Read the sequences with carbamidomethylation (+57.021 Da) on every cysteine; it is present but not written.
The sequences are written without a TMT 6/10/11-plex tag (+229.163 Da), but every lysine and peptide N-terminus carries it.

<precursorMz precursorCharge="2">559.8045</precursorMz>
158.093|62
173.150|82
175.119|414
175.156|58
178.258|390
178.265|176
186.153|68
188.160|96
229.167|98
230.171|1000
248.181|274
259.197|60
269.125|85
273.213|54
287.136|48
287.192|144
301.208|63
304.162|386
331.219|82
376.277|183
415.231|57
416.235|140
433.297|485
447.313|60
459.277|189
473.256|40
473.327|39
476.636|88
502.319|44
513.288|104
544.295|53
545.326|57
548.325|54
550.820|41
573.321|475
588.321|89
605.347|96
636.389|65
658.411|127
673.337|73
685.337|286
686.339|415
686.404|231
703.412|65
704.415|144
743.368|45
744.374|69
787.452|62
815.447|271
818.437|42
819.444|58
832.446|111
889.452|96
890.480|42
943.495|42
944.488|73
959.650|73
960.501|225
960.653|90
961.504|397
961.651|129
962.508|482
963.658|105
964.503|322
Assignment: TQNIEER (confidence 0.99)
Chemical formula: C43[13C]4H80N13[15N]O17 | Calculated monoisotopic mass: 1117.5930 Da | Mass error: +1.3 ppm | Matched intensity: 35% | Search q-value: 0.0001 | Observed mass: 1117.594 Da
Identified fragments:
230.171	intact tag
573.321	b3
175.119	y1
304.162	y2
815.447	b5
686.404	b4
459.277	b2
658.411	a4
331.219	b1
944.488	b6
787.452	a5
158.093	y1-NH3
545.326	a3
287.136	y2-NH3

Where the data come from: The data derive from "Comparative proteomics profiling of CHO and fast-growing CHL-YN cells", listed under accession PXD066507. Sample species: Cricetulus griseus. Recorded for this sample: tmt channels: CHO-K1-IgG cells, CHL-YN-IgG cells, lung tissue (triplicates); fraction: 24. The peptides come from proteins digested with trypsin. The instrument in this experiment was Orbitrap Fusion Lumos; ions were fragmented by HCD.